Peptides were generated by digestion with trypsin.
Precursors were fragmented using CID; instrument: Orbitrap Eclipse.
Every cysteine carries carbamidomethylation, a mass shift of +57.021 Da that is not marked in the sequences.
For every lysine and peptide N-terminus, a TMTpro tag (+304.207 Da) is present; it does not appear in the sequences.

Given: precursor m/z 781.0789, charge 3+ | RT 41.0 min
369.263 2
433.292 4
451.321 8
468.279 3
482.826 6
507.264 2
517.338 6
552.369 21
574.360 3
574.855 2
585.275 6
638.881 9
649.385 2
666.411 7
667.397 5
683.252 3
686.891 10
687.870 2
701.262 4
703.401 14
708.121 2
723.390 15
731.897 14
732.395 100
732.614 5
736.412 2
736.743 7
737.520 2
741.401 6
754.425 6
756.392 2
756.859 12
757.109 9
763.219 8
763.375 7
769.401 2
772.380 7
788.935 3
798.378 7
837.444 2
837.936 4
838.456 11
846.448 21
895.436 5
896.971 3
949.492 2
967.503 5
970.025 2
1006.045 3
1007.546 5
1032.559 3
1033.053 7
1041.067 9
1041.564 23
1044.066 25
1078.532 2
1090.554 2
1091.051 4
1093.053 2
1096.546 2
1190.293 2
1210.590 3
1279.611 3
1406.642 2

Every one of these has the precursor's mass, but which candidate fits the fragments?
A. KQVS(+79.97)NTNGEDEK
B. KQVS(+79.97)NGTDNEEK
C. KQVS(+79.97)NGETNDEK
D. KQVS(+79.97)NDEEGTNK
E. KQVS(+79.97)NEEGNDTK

E (KQVS(+79.97)NEEGNDTK).

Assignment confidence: 99%
Peak assignments:
  369.263 b1++
  433.292 b2++
  451.321 y1+
  482.826 b3++
  517.338 b4-H3PO4++
  552.369 y2+
  574.360 b5-H3PO4++
  638.881 b6-H3PO4++
  649.385 y3-H2O+
  667.397 y3+
  687.870 b6++
  703.401 b7-H3PO4++
  737.520 b1+
  788.935 b9-H3PO4++
  838.456 y5+
  846.448 b10-H3PO4++
  895.436 b10++
  896.971 b11-H3PO4++
  949.492 y6-H2O+
  967.503 y6+
  1078.532 y7-H2O+
  1096.546 y7+
  1210.590 y8+
  1279.611 y9-H3PO4+